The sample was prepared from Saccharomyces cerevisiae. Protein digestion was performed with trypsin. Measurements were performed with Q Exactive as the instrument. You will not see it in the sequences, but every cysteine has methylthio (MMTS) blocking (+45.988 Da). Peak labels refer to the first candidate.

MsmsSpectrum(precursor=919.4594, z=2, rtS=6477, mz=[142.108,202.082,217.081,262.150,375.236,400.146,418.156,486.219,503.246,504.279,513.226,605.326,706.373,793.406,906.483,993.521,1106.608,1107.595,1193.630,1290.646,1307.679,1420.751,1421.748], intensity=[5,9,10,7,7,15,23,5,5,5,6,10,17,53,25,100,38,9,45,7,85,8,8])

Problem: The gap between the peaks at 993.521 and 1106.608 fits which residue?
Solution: The residue mass of leucine or isoleucine (L/I) is 113.084, which matches the gap of 113.087.

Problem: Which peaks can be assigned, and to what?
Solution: y2 262.150; y3 375.236; y4 504.279; y5 605.326; y6 706.373; y7 793.406; y8 906.483; y9 993.521; y10 1106.608; y11 1193.630; y12 1307.679; y13 1420.751; b2 217.081; b4 418.156; y12-NH3 1290.646; b4-H2O 400.146; b5-H2O 513.226; internal NS 202.082; y13 isotope 1421.748

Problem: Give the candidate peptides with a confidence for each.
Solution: TDNSLNSLSLSTTEISR
Chance of being right: 0.99

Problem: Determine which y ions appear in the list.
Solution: y2, y3, y4, y5, y6, y7, y8, y9, y10, y11, y12 and y13.

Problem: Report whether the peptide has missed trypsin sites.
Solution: It has none.

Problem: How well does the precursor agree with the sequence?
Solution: Compared with the calculated m/z (919.4605), the error amounts to -1.2 ppm.